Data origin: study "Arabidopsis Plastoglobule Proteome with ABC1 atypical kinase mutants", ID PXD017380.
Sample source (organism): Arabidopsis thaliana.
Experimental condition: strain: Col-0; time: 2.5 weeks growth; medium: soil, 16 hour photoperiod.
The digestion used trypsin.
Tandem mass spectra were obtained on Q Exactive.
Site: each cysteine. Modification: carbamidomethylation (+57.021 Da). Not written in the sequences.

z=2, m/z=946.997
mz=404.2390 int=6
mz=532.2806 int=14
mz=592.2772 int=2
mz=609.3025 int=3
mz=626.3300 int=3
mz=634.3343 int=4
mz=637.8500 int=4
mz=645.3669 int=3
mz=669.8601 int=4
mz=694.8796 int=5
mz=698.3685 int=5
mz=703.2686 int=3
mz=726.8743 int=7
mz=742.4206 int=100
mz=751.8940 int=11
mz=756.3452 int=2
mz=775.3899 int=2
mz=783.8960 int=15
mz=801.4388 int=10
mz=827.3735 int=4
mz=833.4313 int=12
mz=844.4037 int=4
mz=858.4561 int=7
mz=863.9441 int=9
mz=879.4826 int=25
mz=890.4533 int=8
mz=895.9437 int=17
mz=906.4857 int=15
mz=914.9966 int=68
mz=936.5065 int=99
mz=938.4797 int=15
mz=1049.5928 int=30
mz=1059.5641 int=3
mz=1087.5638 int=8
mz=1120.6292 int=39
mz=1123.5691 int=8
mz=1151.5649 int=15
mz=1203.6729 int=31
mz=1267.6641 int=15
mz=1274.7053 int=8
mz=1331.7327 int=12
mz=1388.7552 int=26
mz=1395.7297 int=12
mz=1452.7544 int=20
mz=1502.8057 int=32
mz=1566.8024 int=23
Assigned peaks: 532.2806 (y6); 645.3669 (y7); 742.4206 (y8); 879.4826 (y9); 936.5065 (y10); 1049.5928 (y11); 1120.6292 (y12); 1267.6641 (y13); 634.3343 (y13^2+); 669.8601 (y14^2+); 1395.7297 (y15); 698.3685 (y15^2+); 1452.7544 (y16); 726.8743 (y16^2+); 1566.8024 (y17); 783.8960 (y17^2+); 833.4313 (y18^2+); 890.4533 (y19^2+); 626.3300 (b7); 844.4037 (b9); 1151.5649 (b12); 1203.6729 (y13-CH4SO); 1274.7053 (y14-CH4SO); 1331.7327 (y15-CH4SO); 1388.7552 (y16-CH4SO); 694.8796 (y16-CH4SO^2+); 751.8940 (y17-CH4SO^2+); 775.3899 (y17-NH3^2+); 801.4388 (y18-CH4SO^2+); 858.4561 (y19-CH4SO^2+); 609.3025 (b7-NH3); 756.3452 (b8-NH3); 827.3735 (b9-NH3); 1087.5638 (b12-CH4SO); 1123.5691 (a12); 914.9966 (parent-CH4SO^2+); 938.4797 (parent-NH3^2+)
Peptide call: INVNGGAM[Oxidation]AIGHPLGATGAR
How sure: 99%
PTMs: oxidation on M8; Formula: C79H133N27O25S; Theoretical neutral mass: 1891.9687 Da; Backbone bonds with an ion: 14 of 19; Species: Arabidopsis thaliana; Neutral mass: 1891.979 Da